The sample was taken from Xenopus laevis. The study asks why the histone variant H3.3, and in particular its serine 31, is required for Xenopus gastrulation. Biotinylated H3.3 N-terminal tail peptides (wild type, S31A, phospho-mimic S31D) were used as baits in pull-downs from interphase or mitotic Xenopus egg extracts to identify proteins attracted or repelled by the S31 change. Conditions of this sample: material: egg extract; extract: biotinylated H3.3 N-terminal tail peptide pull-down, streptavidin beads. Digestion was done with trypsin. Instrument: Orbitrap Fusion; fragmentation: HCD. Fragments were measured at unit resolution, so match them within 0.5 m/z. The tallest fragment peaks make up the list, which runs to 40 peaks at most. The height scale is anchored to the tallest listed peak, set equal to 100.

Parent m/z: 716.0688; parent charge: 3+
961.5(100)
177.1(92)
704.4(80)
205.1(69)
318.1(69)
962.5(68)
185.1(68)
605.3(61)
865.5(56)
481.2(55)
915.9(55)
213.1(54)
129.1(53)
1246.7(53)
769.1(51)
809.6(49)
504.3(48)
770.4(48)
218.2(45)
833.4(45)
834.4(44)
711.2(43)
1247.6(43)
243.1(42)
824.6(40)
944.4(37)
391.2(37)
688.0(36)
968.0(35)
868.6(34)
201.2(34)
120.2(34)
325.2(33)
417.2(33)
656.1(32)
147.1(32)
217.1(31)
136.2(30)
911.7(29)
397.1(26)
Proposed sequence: GFIVLNQKGIDPFSLDALAK 45%; else GFIVINQKGIDPFSLDALAK 45%
Measured neutral mass: 2145.185 Da
Fragment matches, taking the likeliest candidate: {"961.5": "y9+", "177.1": "a2+", "205.1": "b2+", "318.1": "b3+", "962.5": "y9+ isotope", "865.5": "y16++", "129.1": "y1-H2O+", "1246.7": "y12+", "218.2": "y2+", "1247.6": "y12+ isotope", "688.0": "y13++", "120.2": "Imm-F", "417.2": "b4+", "147.1": "y1+"}